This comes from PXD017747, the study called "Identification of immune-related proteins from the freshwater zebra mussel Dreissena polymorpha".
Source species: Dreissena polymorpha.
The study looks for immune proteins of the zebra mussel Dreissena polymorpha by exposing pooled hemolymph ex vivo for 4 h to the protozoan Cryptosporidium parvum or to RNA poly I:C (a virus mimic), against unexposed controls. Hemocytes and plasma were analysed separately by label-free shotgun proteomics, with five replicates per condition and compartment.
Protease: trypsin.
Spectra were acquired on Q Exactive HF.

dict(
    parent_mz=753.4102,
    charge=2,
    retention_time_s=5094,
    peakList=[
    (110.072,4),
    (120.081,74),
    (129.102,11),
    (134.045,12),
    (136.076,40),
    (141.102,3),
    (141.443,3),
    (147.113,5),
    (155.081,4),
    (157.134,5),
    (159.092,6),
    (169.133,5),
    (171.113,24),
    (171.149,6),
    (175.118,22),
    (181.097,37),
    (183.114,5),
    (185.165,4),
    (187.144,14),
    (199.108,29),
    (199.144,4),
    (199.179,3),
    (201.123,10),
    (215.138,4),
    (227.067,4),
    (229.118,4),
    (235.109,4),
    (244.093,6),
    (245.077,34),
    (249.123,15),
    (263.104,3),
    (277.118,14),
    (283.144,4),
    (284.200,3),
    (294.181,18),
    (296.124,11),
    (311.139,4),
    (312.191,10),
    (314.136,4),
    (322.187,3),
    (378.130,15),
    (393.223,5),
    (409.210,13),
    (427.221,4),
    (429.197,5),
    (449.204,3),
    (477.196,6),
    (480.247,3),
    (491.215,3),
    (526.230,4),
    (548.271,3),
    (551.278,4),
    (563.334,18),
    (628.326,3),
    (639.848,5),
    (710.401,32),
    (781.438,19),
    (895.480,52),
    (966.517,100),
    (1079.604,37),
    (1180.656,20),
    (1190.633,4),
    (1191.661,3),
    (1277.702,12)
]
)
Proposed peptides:
1) LDPTIANAFGIAFR, probability 99%
Modified residues: none | Molecular formula: C70H108N18O19 | Calculated monoisotopic mass: 1504.8038 Da | Mass error: +1.3 ppm | Share of listed intensity explained: 68% | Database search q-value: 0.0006 | Source protein: Peroxidase (DPMN_172076, A0A9D4E0B5) | Neutral mass: 1504.806 Da | Residues whose order the peaks leave open: L1-D2, G10-I11
Peak identities: 175.118 y1 | 322.187 y2 | 393.223 y3 | 563.334 y5 | 710.401 y6 | 781.438 y7 | 895.480 y8 | 966.517 y9 | 1079.604 y10 | 1180.656 y11 | 1277.702 y12 | 229.118 b2 | 427.221 b4 | 409.210 b4-H2O | 201.123 a2 | 171.113 int(GI) | 181.097 int(PT-H2O) | 187.144 int(TI-CO) | 199.108 int(PT) | 215.138 int(TI) | 294.181 int(PTI-H2O) | 296.124 int(DPT-H2O) | 312.191 int(PTI) | 314.136 int(DPT) | 120.081 immonium F